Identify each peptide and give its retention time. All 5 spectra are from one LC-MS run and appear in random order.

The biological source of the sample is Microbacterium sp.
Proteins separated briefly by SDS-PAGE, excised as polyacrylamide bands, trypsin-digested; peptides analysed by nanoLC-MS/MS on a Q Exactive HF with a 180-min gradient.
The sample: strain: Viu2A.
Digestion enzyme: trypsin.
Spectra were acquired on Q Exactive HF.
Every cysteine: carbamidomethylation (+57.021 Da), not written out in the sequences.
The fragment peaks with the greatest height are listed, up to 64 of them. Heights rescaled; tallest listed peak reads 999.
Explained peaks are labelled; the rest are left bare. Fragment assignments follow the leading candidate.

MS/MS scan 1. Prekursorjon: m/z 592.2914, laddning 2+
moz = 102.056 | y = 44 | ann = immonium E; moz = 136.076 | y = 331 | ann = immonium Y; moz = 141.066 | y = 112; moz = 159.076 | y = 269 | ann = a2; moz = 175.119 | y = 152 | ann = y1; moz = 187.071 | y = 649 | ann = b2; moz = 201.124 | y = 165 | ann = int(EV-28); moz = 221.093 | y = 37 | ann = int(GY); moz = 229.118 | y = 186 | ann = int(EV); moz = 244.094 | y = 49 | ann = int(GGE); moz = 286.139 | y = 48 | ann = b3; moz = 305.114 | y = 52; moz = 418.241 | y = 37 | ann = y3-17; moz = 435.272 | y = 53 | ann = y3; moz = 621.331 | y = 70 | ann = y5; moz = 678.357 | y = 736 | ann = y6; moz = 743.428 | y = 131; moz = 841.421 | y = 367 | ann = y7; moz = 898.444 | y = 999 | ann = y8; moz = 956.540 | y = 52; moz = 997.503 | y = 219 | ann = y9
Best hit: GEVGYGGEFLR (high)
Retention time: 66.1 min

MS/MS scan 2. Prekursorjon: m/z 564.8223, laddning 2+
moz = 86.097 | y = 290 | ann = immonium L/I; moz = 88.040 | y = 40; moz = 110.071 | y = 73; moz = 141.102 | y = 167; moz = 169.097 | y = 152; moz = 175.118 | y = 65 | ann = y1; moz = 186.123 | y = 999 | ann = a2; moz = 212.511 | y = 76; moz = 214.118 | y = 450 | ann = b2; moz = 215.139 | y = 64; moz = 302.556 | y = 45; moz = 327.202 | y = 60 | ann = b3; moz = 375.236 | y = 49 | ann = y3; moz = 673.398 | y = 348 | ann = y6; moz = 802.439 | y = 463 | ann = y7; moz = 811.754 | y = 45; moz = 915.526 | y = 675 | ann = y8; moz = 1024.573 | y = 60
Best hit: NVIEGQLSLR (high)
Retention time: 63.0 min

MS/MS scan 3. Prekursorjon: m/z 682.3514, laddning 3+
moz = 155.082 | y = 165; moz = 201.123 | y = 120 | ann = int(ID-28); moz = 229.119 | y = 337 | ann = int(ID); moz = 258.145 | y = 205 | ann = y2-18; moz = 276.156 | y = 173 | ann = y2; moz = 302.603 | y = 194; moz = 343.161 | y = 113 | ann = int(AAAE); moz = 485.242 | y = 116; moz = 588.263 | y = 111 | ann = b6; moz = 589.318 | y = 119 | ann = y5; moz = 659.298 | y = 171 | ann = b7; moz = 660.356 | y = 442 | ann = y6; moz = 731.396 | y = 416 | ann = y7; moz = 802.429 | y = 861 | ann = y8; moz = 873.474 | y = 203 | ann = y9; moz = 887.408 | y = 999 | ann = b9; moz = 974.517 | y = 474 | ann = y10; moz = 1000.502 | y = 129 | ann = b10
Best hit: ADKGTDAIDLATAAAAEAIEK (high)
Retention time: 102.3 min

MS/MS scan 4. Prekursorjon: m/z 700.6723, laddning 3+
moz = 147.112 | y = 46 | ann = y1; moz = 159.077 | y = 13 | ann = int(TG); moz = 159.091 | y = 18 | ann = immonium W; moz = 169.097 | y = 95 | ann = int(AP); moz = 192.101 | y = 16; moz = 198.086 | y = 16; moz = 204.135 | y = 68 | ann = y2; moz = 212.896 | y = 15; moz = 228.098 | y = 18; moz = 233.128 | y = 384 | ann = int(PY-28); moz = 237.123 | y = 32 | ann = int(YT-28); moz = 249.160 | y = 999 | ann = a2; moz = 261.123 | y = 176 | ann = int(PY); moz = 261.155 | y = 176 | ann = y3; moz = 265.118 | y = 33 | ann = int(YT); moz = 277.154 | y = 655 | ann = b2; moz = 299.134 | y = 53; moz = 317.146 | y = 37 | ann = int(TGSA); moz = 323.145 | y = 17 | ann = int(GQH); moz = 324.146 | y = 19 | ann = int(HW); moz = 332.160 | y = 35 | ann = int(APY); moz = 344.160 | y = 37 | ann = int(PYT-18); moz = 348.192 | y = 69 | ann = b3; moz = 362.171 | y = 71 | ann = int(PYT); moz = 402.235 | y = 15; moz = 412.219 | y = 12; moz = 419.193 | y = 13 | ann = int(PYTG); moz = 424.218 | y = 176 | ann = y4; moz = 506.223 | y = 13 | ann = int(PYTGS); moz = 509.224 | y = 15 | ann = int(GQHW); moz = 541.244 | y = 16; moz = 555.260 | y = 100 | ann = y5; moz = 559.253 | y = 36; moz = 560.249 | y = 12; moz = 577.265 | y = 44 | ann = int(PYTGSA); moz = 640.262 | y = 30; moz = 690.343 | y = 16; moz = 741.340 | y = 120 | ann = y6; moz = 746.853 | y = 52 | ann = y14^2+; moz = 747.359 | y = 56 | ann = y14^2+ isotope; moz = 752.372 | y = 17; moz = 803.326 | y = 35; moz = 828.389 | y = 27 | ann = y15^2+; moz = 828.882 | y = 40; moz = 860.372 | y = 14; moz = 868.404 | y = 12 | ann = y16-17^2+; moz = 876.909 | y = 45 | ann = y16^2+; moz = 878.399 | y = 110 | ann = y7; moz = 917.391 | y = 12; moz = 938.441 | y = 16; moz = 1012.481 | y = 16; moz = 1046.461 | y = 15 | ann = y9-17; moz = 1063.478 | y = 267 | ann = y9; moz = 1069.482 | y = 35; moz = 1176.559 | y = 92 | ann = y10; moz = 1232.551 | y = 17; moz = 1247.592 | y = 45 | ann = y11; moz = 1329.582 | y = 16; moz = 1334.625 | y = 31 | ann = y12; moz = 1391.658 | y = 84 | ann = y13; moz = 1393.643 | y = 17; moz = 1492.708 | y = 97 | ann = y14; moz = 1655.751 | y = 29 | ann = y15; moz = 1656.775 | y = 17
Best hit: YLAPYTGSAIGQHWMYGGK (high)
Retention time: 82.0 min

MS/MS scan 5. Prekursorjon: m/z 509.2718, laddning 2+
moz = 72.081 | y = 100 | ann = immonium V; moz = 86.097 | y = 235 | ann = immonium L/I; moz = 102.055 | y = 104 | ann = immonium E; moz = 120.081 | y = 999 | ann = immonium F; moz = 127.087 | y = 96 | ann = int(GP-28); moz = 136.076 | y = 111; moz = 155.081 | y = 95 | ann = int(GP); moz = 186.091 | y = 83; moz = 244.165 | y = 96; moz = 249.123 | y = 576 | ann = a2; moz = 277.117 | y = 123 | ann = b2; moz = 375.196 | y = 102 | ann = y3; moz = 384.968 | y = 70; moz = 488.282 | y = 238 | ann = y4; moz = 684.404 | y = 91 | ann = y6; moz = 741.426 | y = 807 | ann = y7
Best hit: FEGPVLAER (high)
Retention time: 52.2 min